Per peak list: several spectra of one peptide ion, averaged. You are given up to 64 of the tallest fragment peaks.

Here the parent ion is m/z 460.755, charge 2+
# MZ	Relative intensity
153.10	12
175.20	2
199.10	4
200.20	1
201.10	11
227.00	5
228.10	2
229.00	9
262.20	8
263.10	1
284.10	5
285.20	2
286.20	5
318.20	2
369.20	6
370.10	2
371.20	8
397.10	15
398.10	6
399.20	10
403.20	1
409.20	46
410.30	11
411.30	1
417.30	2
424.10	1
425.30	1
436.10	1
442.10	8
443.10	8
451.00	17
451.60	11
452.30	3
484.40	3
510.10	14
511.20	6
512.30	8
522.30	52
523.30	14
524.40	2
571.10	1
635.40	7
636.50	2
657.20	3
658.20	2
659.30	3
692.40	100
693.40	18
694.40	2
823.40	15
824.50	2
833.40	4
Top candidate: PMGLLFSR (high)
Chemical formula: C42H69N11O10S
Matched intensity: 71%
Bonds covered: 6 of 7
Protein's organism: Rattus norvegicus
Order not fixed by the main ion series: S7-R8
Matched peaks:
| m/z | ion |
|---|---|
| 262.20 | y2 |
| 409.20 | y3 |
| 522.30 | y4 |
| 635.40 | y5 |
| 692.40 | y6 |
| 823.40 | y7 |
| 229.00 | b2 |
| 286.20 | b3 |
| 399.20 | b4 |
| 512.30 | b5 |
| 659.30 | b6 |
| 201.10 | a2 |
| 371.20 | a4 |
| 451.60 | parent-18^2 |
| 410.30 | y3 iso1 |
| 523.30 | y4 iso1 |
| 636.50 | y5 iso1 |
| 693.40 | y6 iso1 |
| 824.50 | y7 iso1 |

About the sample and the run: Species of origin: Rattus norvegicus. MS2 fragmentation method: CID. Low-resolution MS/MS; allow 0.5 m/z on fragment masses.